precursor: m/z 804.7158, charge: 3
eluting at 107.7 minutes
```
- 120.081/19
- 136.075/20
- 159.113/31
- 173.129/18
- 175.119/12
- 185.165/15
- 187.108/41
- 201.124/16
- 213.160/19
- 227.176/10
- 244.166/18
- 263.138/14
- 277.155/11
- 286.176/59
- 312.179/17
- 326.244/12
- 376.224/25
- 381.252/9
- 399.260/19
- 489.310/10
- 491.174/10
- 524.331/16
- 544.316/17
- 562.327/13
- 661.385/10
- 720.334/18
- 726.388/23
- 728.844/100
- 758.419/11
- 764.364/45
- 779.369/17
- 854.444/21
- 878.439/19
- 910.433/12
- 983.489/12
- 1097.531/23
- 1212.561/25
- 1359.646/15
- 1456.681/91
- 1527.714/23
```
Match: SLIYTPDYDSFSLDTYTWPK
Probability correct: 60%
Labelled peaks:
* 244.166 = y(2)
* 910.433 = y(7)
* 201.124 = b(2)
* 173.129 = a(2)
* 120.081 = immonium F
* 136.075 = immonium Y
Probably mixed in: SVVLYVILAPFDNEQSDLVHR, 3+, precursor 805.43. Ions: y(1) 175.119, b(2) 187.108, b(3) 286.176, y(2) 312.179, b(4) 399.260, y(4) 524.331, b(5) 562.327, y(6) 726.388, y(7) 854.444, y(8) 983.489, y(9) 1097.531, y(10) 1212.561, y(12) 1456.681, y(13) 1527.714

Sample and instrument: The specimen is from Rattus norvegicus. Digested with trypsin. MS instrument: Orbitrap Exploris 480 | fragmentation: HCD.